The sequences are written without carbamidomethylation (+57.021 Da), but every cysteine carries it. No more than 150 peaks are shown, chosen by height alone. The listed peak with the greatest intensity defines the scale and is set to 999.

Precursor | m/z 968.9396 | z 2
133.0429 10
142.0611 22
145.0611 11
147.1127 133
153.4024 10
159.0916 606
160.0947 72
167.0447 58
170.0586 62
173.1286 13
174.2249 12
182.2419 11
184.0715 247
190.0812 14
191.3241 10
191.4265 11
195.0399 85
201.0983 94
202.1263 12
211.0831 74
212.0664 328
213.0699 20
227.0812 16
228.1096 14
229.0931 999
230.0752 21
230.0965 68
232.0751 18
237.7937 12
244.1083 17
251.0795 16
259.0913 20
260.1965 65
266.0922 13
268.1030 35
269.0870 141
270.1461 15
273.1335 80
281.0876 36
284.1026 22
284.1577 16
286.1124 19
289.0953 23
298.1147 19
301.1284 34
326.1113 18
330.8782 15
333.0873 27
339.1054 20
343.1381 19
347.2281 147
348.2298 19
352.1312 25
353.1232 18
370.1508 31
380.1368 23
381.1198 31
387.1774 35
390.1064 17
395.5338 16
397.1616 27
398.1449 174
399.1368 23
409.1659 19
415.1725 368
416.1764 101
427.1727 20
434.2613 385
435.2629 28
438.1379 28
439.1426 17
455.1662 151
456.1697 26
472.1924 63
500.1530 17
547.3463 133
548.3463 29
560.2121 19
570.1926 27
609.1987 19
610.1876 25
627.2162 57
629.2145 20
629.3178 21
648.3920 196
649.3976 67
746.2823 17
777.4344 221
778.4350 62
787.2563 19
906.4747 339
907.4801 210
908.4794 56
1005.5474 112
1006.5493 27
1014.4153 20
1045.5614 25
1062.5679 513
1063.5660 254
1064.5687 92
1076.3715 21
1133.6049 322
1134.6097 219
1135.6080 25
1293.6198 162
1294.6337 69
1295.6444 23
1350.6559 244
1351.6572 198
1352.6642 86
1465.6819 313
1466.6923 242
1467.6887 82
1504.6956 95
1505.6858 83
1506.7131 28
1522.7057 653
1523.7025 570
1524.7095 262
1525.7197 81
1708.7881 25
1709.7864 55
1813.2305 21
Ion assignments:
ion	m/z
y1 +K	147.1127
y2 +L	260.1965
y3 +S	347.2281
y4 +S	434.2613
y5 +L	547.3463
y6 +T	648.3920
y7 +E	777.4344
y8 +E	906.4747
y9 +V	1005.5474
y10 +G	1062.5679
y11 +A	1133.6049
y13 +GC	1350.6559
y14 +N[Deamidated]	1465.6819
y15 +G	1522.7057
y16 +W	1708.7881
b2 +NN	229.0931
b3 +W	415.1725
b4 +G	472.1924
y15-H2O	1504.6956
b2-H2O	211.0831
b2-NH3	212.0664
b3-H2O	397.1616
b3-NH3	398.1449
b4-NH3	455.1662
b5-NH3	570.1926
b6-NH3	627.2162
a2	201.0983
a3	387.1774
internal-GN[Deamidated]G	230.0752
internal-CA	232.0751
internal-WG	244.1083
internal-EE	259.0913
internal-NW-CO	273.1335
internal-GCA	289.0953
internal-NW	301.1284
internal-N[Deamidated]GC	333.0873
internal-GN[Deamidated]GC	390.1064
imm C(cam)	133.0429
imm W	159.0916
imm W M+1	160.0947
b2-NH3 M+1	213.0699
b2 M+1	230.0965
y3 M+1	348.2298
b3 M+1	416.1764
y4 M+1	435.2629
b4-NH3 M+1	456.1697
y5 M+1	548.3463
y6 M+1	649.3976
y7 M+1	778.4350
y8 M+1	907.4801
y8 M+2	908.4794
y9 M+1	1006.5493
y10 M+1	1063.5660
y10 M+2	1064.5687
y11 M+1	1134.6097
y11 M+2	1135.6080
y13 M+1	1351.6572
y13 M+2	1352.6642
y14 M+1	1466.6923
y14 M+2	1467.6887
y15-H2O M+1	1505.6858
y15-H2O M+2	1506.7131
y15 M+1	1523.7025
y15 M+2	1524.7095
y15 M+3	1525.7197
Best candidate: NNWGN[Deamidated]GCAGVEETLSSLK, very high
Molecular formula: C80H125N23O31S
Calculated monoisotopic mass: 1935.8633 Da
Precursor mass error: +0.7 ppm

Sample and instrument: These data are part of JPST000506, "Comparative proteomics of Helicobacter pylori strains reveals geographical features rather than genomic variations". Experimental condition: organism: Helicobacter pylori. Proteolysis: trypsin.